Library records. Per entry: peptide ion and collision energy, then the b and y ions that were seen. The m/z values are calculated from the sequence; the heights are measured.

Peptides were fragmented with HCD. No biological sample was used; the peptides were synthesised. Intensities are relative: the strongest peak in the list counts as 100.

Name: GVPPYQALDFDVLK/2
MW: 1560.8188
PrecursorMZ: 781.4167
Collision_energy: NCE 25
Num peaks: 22
147.113 1 y1
157.097 1 b2
254.150 1 b3
260.197 1 y2
359.265 1 y3
474.292 1 y4
514.266 1 b5
606.319 1 y10^2
621.361 1 y5
642.325 1 b6
654.845 1 y11^2
703.372 100 y12^2
713.362 1 b7
736.388 1 y6
752.906 1 y13^2
826.446 1 b8
849.472 1 y7
920.509 1 y8
1048.567 1 y9
1211.631 1 y10
1308.683 2 y11
1405.736 1 y12

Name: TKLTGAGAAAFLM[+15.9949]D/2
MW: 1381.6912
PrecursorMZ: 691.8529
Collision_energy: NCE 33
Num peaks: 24
134.045 1 y1
230.150 14 b2
281.080 100 y2
343.234 10 b3
350.703 1 b8^2
386.222 3 b9^2
394.164 29 y3
421.740 4 b10^2
444.282 5 b4
495.274 4 b11^2
541.233 6 y4
551.816 2 b12^2
572.340 7 b6
612.270 2 y5
629.362 2 b7
641.329 1 y13^2
683.307 2 y6
700.399 7 b8
771.436 10 b9
811.365 1 y8
842.473 25 b10
939.424 1 y10
989.541 34 b11
1102.625 15 b12

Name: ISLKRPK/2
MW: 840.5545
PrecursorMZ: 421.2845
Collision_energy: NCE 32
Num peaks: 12
147.113 5 y1
201.123 19 b2
244.166 7 y2
264.684 4 y4^2
321.227 21 y5^2
348.232 1 b6^2
364.742 100 y6^2
400.267 19 y3
528.362 50 y4
598.404 2 b5
641.446 50 y5
728.478 83 y6